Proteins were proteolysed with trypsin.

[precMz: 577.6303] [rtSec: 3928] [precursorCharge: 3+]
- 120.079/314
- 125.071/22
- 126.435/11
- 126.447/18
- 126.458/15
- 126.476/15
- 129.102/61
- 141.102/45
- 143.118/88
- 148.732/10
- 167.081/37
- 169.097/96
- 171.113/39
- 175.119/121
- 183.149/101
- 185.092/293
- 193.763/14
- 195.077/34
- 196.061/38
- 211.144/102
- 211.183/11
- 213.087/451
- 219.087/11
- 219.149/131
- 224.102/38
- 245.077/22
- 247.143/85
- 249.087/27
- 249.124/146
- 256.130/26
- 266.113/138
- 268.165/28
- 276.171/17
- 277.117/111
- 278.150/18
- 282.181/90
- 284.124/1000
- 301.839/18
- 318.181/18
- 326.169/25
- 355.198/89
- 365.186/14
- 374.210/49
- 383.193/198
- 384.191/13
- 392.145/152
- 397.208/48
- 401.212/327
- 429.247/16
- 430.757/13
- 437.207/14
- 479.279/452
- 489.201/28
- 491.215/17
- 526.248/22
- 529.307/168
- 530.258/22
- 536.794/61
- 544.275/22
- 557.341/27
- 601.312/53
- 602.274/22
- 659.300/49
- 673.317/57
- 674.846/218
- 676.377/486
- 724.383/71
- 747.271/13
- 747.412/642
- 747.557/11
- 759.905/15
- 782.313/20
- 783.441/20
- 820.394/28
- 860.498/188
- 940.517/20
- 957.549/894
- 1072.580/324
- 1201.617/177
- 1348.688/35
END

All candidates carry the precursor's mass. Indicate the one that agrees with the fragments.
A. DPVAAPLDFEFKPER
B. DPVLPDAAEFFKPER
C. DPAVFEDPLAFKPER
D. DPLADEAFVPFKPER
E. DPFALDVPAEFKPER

Final answer: C, DPAVFEDPLAFKPER. Number of matched b and y ions: 9 for A, 6 for B, 23 for C, 8 for D and 10 for E.

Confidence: 0.99
Labelled peaks: 120.079: imm. F, 141.102: int PA-CO, 143.118: int AV-CO, 169.097: int PA, 171.113: int AV, 175.119: y1, 183.149: int PL-CO, 185.092: a2, 195.077: b2-H2O, 211.144: int PL, 213.087: b2, 219.149: int VF-CO, 245.077: int ED, 247.143: int VF, 249.124: int FE-CO, 256.130: a3, 266.113: b3-H2O, 268.165: int PAV, 276.171: int FK, 277.117: int FE, 282.181: int PLA, 284.124: b3, 318.181: int AVF, 326.169: int DPL, 355.198: a4, 365.186: b4-H2O, 374.210: y6²⁺, 383.193: b4, 384.191: y3-NH3, 392.145: int FED, 397.208: int DPLA, 401.212: y3, 429.247: int PLAF, 430.757: y7²⁺, 479.279: y8²⁺, 489.201: int FEDP, 491.215: int VFED, 529.307: y4, 530.258: b5, 536.794: y9²⁺, 544.275: int PAVFE, 557.341: int PLAFK, 601.312: y10²⁺, 659.300: b6, 674.846: y11²⁺, 676.377: y5, 724.383: y12²⁺, 747.412: y6, 759.905: y13²⁺, 860.498: y7, 940.517: y8-NH3, 957.549: y8, 1072.580: y9, 1201.617: y10, 1348.688: y11